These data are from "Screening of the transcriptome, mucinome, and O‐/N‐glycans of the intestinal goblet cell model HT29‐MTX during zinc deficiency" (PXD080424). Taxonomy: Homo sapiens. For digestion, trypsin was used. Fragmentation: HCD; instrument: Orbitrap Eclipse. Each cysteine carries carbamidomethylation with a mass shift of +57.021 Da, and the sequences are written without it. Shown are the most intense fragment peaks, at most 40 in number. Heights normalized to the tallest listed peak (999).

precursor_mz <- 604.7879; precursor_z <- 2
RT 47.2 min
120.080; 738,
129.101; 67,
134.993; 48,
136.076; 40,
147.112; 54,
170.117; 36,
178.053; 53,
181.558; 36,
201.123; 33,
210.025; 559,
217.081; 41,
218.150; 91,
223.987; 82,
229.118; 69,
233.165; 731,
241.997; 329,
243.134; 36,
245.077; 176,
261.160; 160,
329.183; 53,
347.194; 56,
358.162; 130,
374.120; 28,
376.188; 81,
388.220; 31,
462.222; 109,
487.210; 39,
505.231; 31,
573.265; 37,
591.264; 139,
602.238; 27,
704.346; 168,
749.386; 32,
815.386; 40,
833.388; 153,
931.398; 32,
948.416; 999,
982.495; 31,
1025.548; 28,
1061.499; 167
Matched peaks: y8 (948.416), F immonium (120.080), a2 (233.165), int(DE) (245.077), y6 (704.346), y9 (1061.499), b2 (261.160), y7 (833.388), y5 (591.264), int(LDE) (358.162), y4 (462.222), y2 (218.150), b3 (376.188), int(LD) (229.118), y1-H2O (129.101), y3 (347.194), y1 (147.112), y3-H2O (329.183), int(DE-CO) (217.081), y7-H2O (815.386), int(EL) (243.134), y2-NH3 (201.123), y8-NH3 (931.398), b4 (505.231), int(EDE) (374.120)
Matches:
  FLDELEDEAK	0.99
Modifications: none; Error: +0.3 ppm; Intensity explained: 76%; Protein's organism: Homo sapiens; Neutral mass: 1207.561 Da